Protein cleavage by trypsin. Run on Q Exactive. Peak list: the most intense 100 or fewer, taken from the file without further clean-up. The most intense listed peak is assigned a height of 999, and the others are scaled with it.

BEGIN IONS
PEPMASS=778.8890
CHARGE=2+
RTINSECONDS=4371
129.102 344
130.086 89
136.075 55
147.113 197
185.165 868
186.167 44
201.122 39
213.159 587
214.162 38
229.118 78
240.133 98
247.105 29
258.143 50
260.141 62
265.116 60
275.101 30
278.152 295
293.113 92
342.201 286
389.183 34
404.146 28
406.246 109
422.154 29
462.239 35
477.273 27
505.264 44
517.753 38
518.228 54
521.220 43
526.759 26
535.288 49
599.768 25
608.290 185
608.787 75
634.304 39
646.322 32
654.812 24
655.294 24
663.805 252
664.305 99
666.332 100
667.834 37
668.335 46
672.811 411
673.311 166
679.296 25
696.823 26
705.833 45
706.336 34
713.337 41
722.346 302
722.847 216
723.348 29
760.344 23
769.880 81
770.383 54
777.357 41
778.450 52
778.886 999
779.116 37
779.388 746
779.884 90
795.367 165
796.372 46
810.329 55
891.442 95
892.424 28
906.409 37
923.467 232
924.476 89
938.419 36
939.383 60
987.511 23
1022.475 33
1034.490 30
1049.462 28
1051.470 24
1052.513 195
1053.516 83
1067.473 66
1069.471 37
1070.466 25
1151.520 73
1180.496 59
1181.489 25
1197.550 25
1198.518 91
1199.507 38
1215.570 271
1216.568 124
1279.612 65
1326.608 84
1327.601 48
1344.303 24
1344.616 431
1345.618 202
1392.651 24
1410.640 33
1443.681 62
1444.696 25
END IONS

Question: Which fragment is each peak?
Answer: y1 +K at 147.113; y2 +M at 278.152; y3 +K at 406.246; y4 +E at 535.288; y5 +M at 666.332; y6 +E at 795.367; y7 +K at 923.467; y7^2+ at 462.239; y8 +E at 1052.513; y8^2+ at 526.759; y9 +Y at 1215.570; y9^2+ at 608.290; y10 +E at 1344.616; y10^2+ at 672.811; y11 +V at 1443.681; y11^2+ at 722.346; b2 +IV at 213.159; b3 +E at 342.201; b4 +Y at 505.264; b5 +E at 634.304; b7 +KE at 891.442; b8 +M at 1022.475; b9 +E at 1151.520; b10 +K at 1279.612; b11 +M at 1410.640; b11^2+ at 705.833; y1-H2O at 129.102; y1-NH3 at 130.086; y2-H2O at 260.141; y6-H2O^2+ at 389.183; y8-H2O at 1034.490; y8-H2O^2+ at 517.753; y9-H2O at 1197.550; y9-NH3^2+ at 599.768; y10-H2O at 1326.608; y10-H2O^2+ at 663.805; y11-H2O^2+ at 713.337; b11-H2O at 1392.651; b11-H2O^2+ at 696.823; a2 at 185.165; a4 at 477.273; p-H2O^2+ at 769.880; p^2+ at 778.886; int(VE-CO) at 201.122; int(VE) at 229.118; int(EK-H2O) at 240.133; int(EK) at 258.143; int(EY-CO) at 265.116; int(EY-H2O) at 275.101; int(EY) at 293.113; int(EYE-H2O) at 404.146; int(EYE) at 422.154; int(EKEM) at 518.228; int(VEYE) at 521.220; Imm-Y at 136.075; a2 isotope at 186.167; b2 isotope at 214.162; y9^2+ isotope at 608.787; y10-H2O^2+ isotope at 664.305; y10^2+ isotope at 673.311; b11^2+ isotope at 706.336; y11^2+ isotope at 722.847; y11^2+ 2nd isotope at 723.348; p-H2O^2+ isotope at 770.383; p^2+ isotope at 779.388; p^2+ 2nd isotope at 779.884; y6 isotope at 796.372; y7 isotope at 924.476; y8 isotope at 1053.516; y9 isotope at 1216.568; y10-H2O isotope at 1327.601; y10 isotope at 1345.618; y11 isotope at 1444.696

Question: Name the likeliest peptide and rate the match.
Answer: IVEYEKEMEKMK
Confidence: 0.99

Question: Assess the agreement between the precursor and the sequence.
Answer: That is an error of +0.5 ppm, since the calculated m/z is 778.8886.

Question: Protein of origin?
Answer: ATP synthase peripheral stalk subunit d, mitochondrial (ATP5PD, O75947, Homo sapiens), residues 112 to 123.

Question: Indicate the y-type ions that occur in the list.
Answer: y1, y2, y3, y4, y5, y6, y7, y8, y9, y10 and y11.